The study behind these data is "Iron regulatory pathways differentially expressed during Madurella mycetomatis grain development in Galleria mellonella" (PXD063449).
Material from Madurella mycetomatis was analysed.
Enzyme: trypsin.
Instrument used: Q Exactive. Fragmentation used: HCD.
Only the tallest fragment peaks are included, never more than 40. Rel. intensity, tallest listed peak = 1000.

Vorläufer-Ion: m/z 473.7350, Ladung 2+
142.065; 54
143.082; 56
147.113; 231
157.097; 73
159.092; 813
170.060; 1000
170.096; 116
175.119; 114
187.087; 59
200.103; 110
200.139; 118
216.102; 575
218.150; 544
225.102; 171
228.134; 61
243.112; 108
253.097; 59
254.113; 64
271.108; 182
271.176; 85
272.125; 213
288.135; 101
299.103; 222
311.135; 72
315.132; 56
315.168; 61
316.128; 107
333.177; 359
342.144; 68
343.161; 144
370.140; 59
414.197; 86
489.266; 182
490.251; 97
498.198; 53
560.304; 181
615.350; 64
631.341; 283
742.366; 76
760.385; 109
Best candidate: WEAAGVDAK [almost certain]
Elemental formula: C42H63N11O14 | Share of listed intensity explained: 53% | Protein match: Large ribosomal subunit protein eL14 domain-containing protein (MMYC01_209028, A0A175VSM5) | Protein positions: 85-93 | Taxon: Madurella mycetomatis | Precursor neutral mass: 945.455 Da
Matched peaks:
* 147.113 = y1 +K
* 218.150 = y2 +A
* 333.177 = y3 +D
* 489.266 = y5 +GV
* 560.304 = y6 +A
* 631.341 = y7 +A
* 760.385 = y8 +E
* 316.128 = b2 +WE
* 200.139 = y2-H2O
* 315.168 = y3-H2O
* 288.135 = a2
* 143.082 = int(AA)
* 157.097 = int(GV)
* 200.103 = int(AAG)
* 228.134 = int(AGV)
* 254.113 = int(EAA-H2O)
* 272.125 = int(EAA)
* 343.161 = int(AGVD)
* 159.092 = imm(W)